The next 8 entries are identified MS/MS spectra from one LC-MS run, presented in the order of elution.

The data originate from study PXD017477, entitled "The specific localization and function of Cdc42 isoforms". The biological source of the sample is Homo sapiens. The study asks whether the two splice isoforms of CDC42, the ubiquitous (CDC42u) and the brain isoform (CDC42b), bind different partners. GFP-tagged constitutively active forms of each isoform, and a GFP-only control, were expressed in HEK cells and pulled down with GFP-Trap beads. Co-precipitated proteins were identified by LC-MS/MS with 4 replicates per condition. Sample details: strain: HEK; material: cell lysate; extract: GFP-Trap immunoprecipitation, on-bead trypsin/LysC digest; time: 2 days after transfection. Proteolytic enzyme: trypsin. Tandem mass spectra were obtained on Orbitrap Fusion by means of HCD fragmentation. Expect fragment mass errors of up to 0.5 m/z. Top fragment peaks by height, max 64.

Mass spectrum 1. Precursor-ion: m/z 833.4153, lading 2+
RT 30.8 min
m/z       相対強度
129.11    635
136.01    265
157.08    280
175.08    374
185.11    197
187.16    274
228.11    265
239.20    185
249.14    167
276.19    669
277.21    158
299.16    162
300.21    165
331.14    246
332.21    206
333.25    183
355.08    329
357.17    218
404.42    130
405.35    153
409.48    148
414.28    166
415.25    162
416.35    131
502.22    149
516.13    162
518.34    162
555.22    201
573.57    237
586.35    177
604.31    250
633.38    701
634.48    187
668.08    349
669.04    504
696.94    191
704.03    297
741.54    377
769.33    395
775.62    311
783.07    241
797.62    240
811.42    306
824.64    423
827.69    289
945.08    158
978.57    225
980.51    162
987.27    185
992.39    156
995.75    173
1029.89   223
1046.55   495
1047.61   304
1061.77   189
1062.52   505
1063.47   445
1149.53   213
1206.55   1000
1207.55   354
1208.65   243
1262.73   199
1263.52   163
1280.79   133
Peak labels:
m/z 175.08: y1
m/z 1062.52: y10
m/z 1206.55: y12
m/z 668.08: y13^2+
m/z 741.54: y14^2+
m/z 185.11: b2
m/z 332.21: b3
m/z 604.31: b6
m/z 586.35: b6-H2O
m/z 157.08: y1-H2O or a2
m/z 1149.53: y11 or b11
m/z 824.64: precursor-H2O^2+
m/z 1207.55: y12 iso1
Plausible peptides:
1) AIFKGSPCSEEAGTLR (high, 90%)
Measured neutral mass: 1664.816 Da

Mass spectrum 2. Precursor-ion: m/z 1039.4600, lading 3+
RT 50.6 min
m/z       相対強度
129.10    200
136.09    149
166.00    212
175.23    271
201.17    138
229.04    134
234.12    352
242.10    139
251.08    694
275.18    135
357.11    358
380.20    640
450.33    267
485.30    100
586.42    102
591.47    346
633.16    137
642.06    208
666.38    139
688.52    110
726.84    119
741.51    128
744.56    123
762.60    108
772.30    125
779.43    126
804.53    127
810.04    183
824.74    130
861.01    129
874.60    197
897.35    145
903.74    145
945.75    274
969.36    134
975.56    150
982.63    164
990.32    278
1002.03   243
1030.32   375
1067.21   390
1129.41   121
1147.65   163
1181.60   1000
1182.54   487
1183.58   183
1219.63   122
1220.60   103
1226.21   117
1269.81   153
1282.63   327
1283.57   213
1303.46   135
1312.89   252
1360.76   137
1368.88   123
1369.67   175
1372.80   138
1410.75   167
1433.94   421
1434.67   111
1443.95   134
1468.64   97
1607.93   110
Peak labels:
m/z 450.33: y3
m/z 666.38: y5
m/z 779.43: y6
m/z 969.36: y8
m/z 485.30: y8^2+
m/z 1181.60: y10
m/z 591.47: y10^2+
m/z 1282.63: y11
m/z 642.06: y11^2+
m/z 1410.75: y12
m/z 741.51: y13^2+
m/z 1312.89: y23^2+
m/z 1433.94: y25^2+
m/z 1002.03: y26^3+
m/z 251.08: b2
m/z 380.20: b3
m/z 897.35: b8
m/z 1147.65: b10
m/z 1226.21: b22^2+
m/z 129.10: y1-H2O
m/z 1129.41: b10-H2O
m/z 136.09: imm. Y
m/z 1182.54: y10 iso1
m/z 1283.57: y11 iso1
Plausible peptides:
1) IHELSSDDYSTEEEAQTPDCSITDFRK (high, 90%)
Measured neutral mass: 3115.358 Da

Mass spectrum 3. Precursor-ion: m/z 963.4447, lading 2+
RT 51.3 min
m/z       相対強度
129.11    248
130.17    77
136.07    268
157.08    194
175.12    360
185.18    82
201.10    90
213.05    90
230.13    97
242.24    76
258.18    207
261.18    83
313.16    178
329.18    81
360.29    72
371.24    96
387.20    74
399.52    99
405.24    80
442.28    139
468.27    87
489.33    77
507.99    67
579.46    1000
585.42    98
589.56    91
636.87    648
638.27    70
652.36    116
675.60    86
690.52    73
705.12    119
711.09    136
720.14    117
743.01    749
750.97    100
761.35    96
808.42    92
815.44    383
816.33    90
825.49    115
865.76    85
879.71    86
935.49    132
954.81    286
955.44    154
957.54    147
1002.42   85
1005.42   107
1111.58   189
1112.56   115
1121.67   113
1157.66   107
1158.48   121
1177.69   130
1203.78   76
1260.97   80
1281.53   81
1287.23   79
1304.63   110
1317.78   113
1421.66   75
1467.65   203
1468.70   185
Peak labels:
m/z 175.12: y1
m/z 652.36: y5
m/z 815.44: y6
m/z 1157.66: y9
m/z 579.46: y9^2+
m/z 636.87: y10^2+
m/z 743.01: y12^2+
m/z 185.18: b2
m/z 313.16: b3
m/z 442.28: b4
m/z 1111.58: b10
m/z 1421.66: b12
m/z 360.29: y3-NH3
m/z 1467.65: y12-NH3
m/z 157.08: a2 or y1-H2O
m/z 954.81: precursor-H2O^2+
m/z 136.07: imm. Y
m/z 816.33: y6 iso1
m/z 1112.56: b10 iso1
m/z 1468.70: y12-NH3 iso1
Plausible peptides:
1) AIQEPDDARDYFQMAR (very high, 99%)
Mass error: +0.6 ppm; Measured neutral mass: 1924.875 Da

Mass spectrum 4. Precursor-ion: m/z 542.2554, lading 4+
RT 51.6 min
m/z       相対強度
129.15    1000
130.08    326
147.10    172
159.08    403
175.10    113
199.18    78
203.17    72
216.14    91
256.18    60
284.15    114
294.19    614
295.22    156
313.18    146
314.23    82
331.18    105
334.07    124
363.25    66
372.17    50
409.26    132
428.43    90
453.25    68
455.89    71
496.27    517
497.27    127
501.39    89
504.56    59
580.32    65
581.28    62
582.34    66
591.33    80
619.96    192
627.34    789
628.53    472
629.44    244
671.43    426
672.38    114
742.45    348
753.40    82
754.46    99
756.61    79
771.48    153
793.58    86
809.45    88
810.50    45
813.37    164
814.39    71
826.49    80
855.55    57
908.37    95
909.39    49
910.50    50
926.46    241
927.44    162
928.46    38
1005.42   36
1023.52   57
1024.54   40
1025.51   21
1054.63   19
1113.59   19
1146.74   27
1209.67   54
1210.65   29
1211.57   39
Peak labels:
m/z 147.10: y1
m/z 294.19: y2
m/z 409.26: y3
m/z 496.27: y4
m/z 627.34: y5
m/z 813.37: y6
m/z 910.50: y7
m/z 455.89: y7^2+
m/z 453.25: y11^3+
m/z 203.17: b2
m/z 331.18: b3
m/z 582.34: b6
m/z 809.45: b8
m/z 129.15: y1-H2O
m/z 1211.57: y10-H2O
m/z 313.18: b3-H2O
m/z 619.96: b12-H2O^2+
m/z 175.10: a2
m/z 159.08: imm. W
m/z 497.27: y4 iso1
m/z 810.50: b8 iso1
m/z 814.39: y6 iso1
Plausible peptides:
1) DSKPPGNLKECSPWMSDFK (high, 90%)
Measured neutral mass: 2164.992 Da

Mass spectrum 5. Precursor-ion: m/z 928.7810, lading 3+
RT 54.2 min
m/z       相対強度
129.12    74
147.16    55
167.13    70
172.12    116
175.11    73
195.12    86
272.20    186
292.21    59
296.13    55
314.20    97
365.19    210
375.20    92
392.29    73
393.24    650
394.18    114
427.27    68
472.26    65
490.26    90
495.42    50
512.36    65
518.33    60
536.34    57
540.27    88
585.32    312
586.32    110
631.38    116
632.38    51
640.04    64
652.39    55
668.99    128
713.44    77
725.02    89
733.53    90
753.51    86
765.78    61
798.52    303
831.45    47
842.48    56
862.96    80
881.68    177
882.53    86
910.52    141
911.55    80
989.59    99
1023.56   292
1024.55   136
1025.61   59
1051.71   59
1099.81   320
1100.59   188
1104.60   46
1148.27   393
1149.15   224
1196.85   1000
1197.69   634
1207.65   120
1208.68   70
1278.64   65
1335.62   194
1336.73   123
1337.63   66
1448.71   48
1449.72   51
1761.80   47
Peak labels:
m/z 175.11: y1
m/z 272.20: y2
m/z 585.32: y5
m/z 713.44: y6
m/z 842.48: y7
m/z 989.59: y8
m/z 495.42: y8^2+
m/z 1104.60: y9
m/z 1278.64: y11
m/z 640.04: y11^2+
m/z 1335.62: y12
m/z 1448.71: y13
m/z 725.02: y13^2+
m/z 1761.80: y16
m/z 881.68: y16^2+
m/z 1099.81: y20^2+
m/z 733.53: y20^3+
m/z 1148.27: y21^2+
m/z 1196.85: y22^2+
m/z 798.52: y22^3+
m/z 862.96: y24^3+
m/z 393.24: b4
m/z 490.26: b5
m/z 910.52: b9
m/z 1023.56: b10
m/z 512.36: b10^2+
m/z 1449.72: b14
m/z 375.20: b4-H2O
m/z 472.26: b5-H2O
m/z 365.19: a4
m/z 668.99: b13^2+ or y18^3+
m/z 1207.65: b12 or y10
m/z 394.18: b4 iso1
m/z 586.32: y5 iso1
m/z 911.55: b9 iso1
m/z 1024.55: b10 iso1
Plausible peptides:
1) TPGHPPPPEIPSELGACDFEKPESPR (high, 90%)
Measured neutral mass: 2783.321 Da

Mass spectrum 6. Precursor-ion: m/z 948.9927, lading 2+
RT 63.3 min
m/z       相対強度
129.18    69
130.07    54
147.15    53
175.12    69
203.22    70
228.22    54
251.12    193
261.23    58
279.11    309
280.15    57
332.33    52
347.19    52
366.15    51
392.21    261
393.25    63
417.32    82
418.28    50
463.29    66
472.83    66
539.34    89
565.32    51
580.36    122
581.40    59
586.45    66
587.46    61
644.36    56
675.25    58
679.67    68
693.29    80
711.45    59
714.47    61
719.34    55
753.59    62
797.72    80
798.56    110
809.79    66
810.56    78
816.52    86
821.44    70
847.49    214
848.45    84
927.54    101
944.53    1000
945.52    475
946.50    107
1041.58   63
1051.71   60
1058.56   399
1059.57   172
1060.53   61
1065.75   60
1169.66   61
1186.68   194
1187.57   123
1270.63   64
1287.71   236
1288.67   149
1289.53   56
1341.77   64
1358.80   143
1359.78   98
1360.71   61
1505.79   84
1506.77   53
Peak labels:
m/z 147.15: y1
m/z 417.32: y4
m/z 580.36: y5
m/z 847.49: y8
m/z 944.53: y9
m/z 472.83: y9^2+
m/z 1058.56: y10
m/z 1186.68: y11
m/z 1287.71: y12
m/z 644.36: y12^2+
m/z 1358.80: y13
m/z 1505.79: y14
m/z 753.59: y14^2+
m/z 279.11: b2
m/z 392.21: b3
m/z 539.34: b4
m/z 711.45: b6
m/z 129.18: y1-H2O
m/z 927.54: y9-NH3
m/z 1041.58: y10-NH3
m/z 1169.66: y11-NH3
m/z 1270.63: y12-NH3
m/z 1341.77: y13-NH3
m/z 261.23: b2-H2O
m/z 821.44: b7-H2O
m/z 251.12: a2
m/z 393.25: b3 iso1
m/z 581.40: y5 iso1
m/z 848.45: y8 iso1
m/z 945.52: y9 iso1
m/z 1059.57: y10 iso1
m/z 1288.67: y12 iso1
m/z 1359.78: y13 iso1
m/z 1506.77: y14 iso1
Plausible peptides:
1) FMLFATQNPPGLYGGRK (very high, 99%)
Mass error: -0.4 ppm; Measured neutral mass: 1895.971 Da

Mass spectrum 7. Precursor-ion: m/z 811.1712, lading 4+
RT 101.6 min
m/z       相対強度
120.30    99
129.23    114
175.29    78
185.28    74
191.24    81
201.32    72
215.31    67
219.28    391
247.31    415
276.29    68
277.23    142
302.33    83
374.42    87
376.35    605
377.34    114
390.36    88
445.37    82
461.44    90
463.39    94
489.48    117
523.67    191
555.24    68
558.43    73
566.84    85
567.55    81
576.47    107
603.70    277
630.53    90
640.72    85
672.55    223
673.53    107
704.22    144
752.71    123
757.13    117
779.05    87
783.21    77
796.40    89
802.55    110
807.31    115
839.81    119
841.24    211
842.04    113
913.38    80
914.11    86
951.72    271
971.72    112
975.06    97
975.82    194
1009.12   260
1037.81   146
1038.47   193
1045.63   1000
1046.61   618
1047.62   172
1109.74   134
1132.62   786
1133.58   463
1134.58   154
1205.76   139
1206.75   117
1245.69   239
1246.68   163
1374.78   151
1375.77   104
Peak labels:
m/z 175.29: y1
m/z 201.32: y3^2+
m/z 630.53: y5
m/z 971.72: y8
m/z 555.24: y9^2+
m/z 1205.76: y10
m/z 640.72: y16^3+
m/z 841.24: y21^3+
m/z 913.38: y23^3+
m/z 975.06: y25^3+
m/z 1037.81: y27^3+
m/z 219.28: b2
m/z 704.22: b7-NH3
m/z 839.81: y14^2+ or b15^2+
m/z 120.30: imm. F
m/z 1206.75: y10 iso1
Plausible peptides:
1) MSTANTDPFKDDLKIDLMPHDLITQLLR (very high, 99%)
Mass error: +1.1 ppm; Measured neutral mass: 3240.656 Da

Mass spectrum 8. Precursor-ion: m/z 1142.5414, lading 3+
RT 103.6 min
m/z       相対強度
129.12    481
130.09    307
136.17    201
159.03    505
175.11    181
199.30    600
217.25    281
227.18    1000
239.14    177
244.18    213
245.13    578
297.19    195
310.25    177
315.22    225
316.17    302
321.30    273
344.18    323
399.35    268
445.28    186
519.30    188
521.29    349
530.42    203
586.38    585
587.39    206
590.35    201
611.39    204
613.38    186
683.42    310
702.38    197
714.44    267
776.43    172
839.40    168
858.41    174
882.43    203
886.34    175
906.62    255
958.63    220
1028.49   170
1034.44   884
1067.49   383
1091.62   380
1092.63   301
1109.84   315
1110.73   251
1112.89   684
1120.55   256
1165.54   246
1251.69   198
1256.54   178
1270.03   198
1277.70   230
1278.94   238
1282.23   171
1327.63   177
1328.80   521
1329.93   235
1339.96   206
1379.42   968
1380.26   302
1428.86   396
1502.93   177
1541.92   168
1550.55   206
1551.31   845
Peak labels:
m/z 310.25: y2
m/z 882.43: y8
m/z 1328.80: y24^2+
m/z 886.34: y24^3+
m/z 1379.42: y25^2+
m/z 1428.86: y26^2+
m/z 1034.44: y28^3+
m/z 1067.49: y29^3+
m/z 227.18: b2
m/z 1109.84: b20^2+
m/z 129.12: y1-H2O
m/z 1541.92: y28-H2O^2+
m/z 199.30: a2
m/z 1550.55: y28^2+ or b29-NH3^2+
m/z 136.17: imm. Y
Plausible peptides:
1) IIVPFVTCGDLSSYDSDRSYPLDLEGGSEYK (high, 90%)
Measured neutral mass: 3424.602 Da